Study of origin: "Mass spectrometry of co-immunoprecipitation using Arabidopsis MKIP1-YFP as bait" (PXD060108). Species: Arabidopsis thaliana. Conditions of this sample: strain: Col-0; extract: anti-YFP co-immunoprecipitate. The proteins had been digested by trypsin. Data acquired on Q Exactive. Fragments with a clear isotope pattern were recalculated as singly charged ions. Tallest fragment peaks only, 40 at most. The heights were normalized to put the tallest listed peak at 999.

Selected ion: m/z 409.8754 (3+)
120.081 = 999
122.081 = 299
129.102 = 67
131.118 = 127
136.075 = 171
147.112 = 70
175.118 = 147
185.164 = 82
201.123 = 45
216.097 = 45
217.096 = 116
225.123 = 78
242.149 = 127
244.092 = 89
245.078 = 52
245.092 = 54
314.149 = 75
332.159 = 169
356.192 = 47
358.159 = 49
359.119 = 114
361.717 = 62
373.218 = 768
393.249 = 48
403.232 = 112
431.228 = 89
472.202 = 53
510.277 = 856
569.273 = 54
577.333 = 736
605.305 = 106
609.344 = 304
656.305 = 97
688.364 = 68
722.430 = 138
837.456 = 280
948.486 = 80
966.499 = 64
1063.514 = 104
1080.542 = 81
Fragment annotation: 175.118 y1, 373.218 y3, 510.277 y4, 609.344 y5, 722.430 y6, 361.717 y6^2, 837.456 y7, 966.499 y8, 1080.542 y9, 356.192 y3-NH3, 948.486 y8-H2O, 1063.514 y9-NH3, 245.092 b2-NH3, 216.097 internal NE-CO, 244.092 internal NE, 245.078 internal ED, 358.159 internal EDL, 359.119 internal NED, 472.202 internal NEDL, 120.081 imm(F)
Likeliest peptide: FNEDLVHPTR
Match confidence: high
Modifications: none | Molecular formula: C54H82N16O17 | Mass error: -0.0 ppm | Share of listed intensity explained: 62% | Cleavages seen: 8 of 9 | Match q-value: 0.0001 | Species: Arabidopsis thaliana | Measured neutral mass: 1226.604 Da | Residues whose order the peaks leave open: P8-T9